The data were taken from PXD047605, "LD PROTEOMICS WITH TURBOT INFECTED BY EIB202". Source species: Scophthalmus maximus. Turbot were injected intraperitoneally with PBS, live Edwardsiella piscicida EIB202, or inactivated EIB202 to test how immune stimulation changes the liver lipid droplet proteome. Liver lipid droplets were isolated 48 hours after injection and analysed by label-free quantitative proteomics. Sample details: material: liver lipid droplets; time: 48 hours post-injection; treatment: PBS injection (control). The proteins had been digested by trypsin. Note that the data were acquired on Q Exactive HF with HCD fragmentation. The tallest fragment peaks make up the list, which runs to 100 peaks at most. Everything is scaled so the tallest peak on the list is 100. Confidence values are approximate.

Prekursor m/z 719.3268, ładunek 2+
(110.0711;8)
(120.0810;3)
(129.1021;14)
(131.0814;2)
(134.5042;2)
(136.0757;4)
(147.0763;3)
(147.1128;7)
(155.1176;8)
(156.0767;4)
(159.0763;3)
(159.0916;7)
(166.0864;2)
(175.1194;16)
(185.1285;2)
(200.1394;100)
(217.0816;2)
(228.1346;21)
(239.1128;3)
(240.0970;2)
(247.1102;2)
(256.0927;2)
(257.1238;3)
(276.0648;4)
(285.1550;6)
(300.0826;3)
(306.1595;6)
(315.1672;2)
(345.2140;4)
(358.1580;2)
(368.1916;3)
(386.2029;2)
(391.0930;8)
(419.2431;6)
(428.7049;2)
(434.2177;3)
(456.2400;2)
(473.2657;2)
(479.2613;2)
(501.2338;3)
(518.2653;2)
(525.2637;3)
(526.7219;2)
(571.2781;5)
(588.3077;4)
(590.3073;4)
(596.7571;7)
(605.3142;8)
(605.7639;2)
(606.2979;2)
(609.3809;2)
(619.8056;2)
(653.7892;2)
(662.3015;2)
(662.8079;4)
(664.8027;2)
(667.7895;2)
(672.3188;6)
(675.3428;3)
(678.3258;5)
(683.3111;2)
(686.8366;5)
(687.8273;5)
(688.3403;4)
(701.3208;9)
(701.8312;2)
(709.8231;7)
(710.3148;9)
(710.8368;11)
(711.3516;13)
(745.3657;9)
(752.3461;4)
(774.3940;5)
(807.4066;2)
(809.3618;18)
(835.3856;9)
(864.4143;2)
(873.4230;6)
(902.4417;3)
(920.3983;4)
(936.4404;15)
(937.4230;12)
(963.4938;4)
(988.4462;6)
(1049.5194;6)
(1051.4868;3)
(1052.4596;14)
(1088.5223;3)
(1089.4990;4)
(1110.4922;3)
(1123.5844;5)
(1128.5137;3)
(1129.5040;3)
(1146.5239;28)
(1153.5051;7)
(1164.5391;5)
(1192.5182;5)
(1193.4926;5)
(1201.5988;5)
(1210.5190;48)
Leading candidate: (+57.02)-GIGTDQGM(+15.99)GEIMR, 0.60
Fragment matches:
| m/z | ion |
|---|---|
| 131.0814 | int(GT-28) |
| 159.0763 | int(GT) |
| 175.1194 | y1 |
| 200.1394 | a2 |
| 217.0816 | int(TD) |
| 228.1346 | b2 |
| 285.1550 | b3 |
| 306.1595 | y2 |
| 368.1916 | b4-18 |
| 386.2029 | b4 |
| 419.2431 | y3 |
| 501.2338 | b5 |
| 526.7219 | y9^2 |
| 596.7571 | y11-18^2 |
| 605.3142 | y5 |
| 605.7639 | y11^2 |
| 653.7892 | y12-17^2 |
| 662.3015 | y12^2 |
| 688.3403 | y6-64 |
| 710.3148 | parent-18^2 |
| 745.3657 | y7-64 |
| 752.3461 | y6 |
| 809.3618 | y7 |
| 873.4230 | y8-64 |
| 920.3983 | y8-17 |
| 937.4230 | y8 |
| 988.4462 | y9-64 |
| 1052.4596 | y9 |
| 1089.4990 | y10-64 |
| 1146.5239 | y11-64 |
| 1153.5051 | y10 |
| 1192.5182 | y11-18 |
| 1193.4926 | y11-17 |
| 1210.5190 | y11 |